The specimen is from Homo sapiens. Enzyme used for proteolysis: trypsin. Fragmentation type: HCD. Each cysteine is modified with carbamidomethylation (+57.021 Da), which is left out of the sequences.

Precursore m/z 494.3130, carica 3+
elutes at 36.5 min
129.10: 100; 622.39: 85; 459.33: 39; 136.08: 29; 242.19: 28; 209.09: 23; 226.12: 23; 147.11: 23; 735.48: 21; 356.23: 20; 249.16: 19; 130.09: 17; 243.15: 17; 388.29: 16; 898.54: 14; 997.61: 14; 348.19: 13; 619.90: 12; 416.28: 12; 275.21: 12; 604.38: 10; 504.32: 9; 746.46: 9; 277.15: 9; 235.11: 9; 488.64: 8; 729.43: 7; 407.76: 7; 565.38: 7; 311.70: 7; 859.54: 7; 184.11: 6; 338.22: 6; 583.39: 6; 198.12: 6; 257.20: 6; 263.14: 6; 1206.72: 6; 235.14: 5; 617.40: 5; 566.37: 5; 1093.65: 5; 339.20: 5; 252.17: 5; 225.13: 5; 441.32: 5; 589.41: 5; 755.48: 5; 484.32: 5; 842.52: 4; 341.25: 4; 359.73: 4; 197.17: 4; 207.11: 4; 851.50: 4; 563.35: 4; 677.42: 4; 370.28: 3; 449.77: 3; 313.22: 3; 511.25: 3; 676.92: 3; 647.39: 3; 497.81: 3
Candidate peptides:
#1 NKIKVYIYALKK - 99%
PTMs: none | Molecular formula: C72H121N17O16 | Calculated monoisotopic mass: 1479.9177 Da | Explained intensity: 85% | Backbone bonds with an ion: 10 of 11 | Source protein: Exostosin-2 (EXT2, Q93063) | Order taken from the database: N1-K2
Peak annotations: y1 147.11, y2 275.21, y3 388.29, y4 459.33, y5 622.39, y5^2+ 311.70, y6 735.48, y7 898.54, y7^2+ 449.77, y8 997.61, y9^2+ 563.35, y10^2+ 619.90, b2 243.15, b3 356.23, b4 484.32, b5 583.39, b6 746.46, b7 859.54, b10 1206.72, y1-H2O 129.10, y1-NH3 130.09, y2-H2O 257.20, y3-H2O 370.28, y4-H2O 441.32, b2-H2O 225.13, b2-NH3 226.12, b3-H2O 338.22, b3-NH3 339.20, b5-H2O 565.38, b5-NH3 566.37, b6-NH3 729.43, b7-NH3 842.52, p-NH3^3+ 488.64, int(YA-CO) 207.11, int(YA) 235.11, int(VY-CO) 235.14, int(KI) 242.19, int(YI-CO) 249.16, int(VY) 263.14, int(YI) 277.15, int(ALK) 313.22, int(IKV) 341.25, int(IYA) 348.19, int(IKVY) 504.32, int(YIYA) 511.25, immonium Y 136.08